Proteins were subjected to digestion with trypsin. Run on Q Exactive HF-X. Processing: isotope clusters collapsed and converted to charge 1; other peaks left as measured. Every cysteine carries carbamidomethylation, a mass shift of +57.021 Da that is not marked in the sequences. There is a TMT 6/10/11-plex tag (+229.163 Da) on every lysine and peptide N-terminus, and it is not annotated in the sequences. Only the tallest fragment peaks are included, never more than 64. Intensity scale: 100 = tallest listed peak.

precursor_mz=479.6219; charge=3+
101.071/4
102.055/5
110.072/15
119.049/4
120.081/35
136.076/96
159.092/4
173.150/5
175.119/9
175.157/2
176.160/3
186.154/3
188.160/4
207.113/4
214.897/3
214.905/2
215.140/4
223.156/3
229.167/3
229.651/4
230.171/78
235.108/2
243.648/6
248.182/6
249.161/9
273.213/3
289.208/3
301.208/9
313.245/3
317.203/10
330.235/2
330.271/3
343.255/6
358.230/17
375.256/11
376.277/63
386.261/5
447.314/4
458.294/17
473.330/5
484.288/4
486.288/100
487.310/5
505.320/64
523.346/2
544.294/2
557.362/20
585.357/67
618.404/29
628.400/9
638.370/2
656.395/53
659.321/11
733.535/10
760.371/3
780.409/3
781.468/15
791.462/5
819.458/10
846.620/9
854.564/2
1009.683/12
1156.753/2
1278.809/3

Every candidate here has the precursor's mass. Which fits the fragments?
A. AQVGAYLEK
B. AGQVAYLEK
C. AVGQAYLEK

(B)
The matched b and y ions number 8 for A, 10 for B and 8 for C.

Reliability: 0.99
Identified fragments: {"immonium Q": 101.071, "immonium E": 102.055, "immonium Y": 136.076, "int(AY-CO)": 207.113, "tag ion": 230.171, "int(AY)": 235.108, "a1": 273.213, "b1": 301.208, "a2": 330.235, "b2": 358.230, "y1": 376.277, "a3": 458.294, "b3": 486.288, "y2-H2O": 487.310, "y2": 505.320, "a4": 557.362, "b4": 585.357, "y3": 618.404, "a5": 628.400, "b5": 656.395, "y4": 781.468, "a6": 791.462, "b6": 819.458}